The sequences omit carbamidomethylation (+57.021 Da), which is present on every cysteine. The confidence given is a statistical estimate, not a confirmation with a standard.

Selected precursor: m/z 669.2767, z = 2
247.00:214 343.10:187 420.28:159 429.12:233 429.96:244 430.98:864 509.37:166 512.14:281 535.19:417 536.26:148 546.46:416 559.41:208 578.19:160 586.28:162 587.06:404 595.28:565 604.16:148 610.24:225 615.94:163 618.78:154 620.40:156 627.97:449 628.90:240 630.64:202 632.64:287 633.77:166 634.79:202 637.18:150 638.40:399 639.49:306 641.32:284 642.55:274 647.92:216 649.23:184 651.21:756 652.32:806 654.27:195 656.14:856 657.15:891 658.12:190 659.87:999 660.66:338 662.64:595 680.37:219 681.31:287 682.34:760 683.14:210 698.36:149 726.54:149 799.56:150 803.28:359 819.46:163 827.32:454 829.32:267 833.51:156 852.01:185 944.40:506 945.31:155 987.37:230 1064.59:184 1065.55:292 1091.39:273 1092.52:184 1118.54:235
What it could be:
- DMFDFFDTSGR (99%)
Modified residues: none | Molecular formula: C59H80N14O20S | Monoisotopic mass: 1336.5394 Da | Error: -0.4 ppm | Intensity explained: 23% | Cleavages seen: 6 of 10 | Residues whose order the peaks leave open: D1-M2, T8-R11
Explained peaks:
| m/z | ion |
|---|---|
| 420.28 | y4 |
| 535.19 | y5 |
| 682.34 | y6 |
| 829.32 | y7 |
| 944.40 | y8 |
| 1091.39 | y9 |
| 546.46 | y9++ |
| 247.00 | b2 |
| 656.14 | b5 |
| 803.28 | b6 |
| 536.26 | y5 iso1 |
| 945.31 | y8 iso1 |
| 1092.52 | y9 iso1 |

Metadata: Protein cleavage by trypsin. The spectra were recorded with CID fragmentation. Fragment m/z values are accurate only to about 0.5.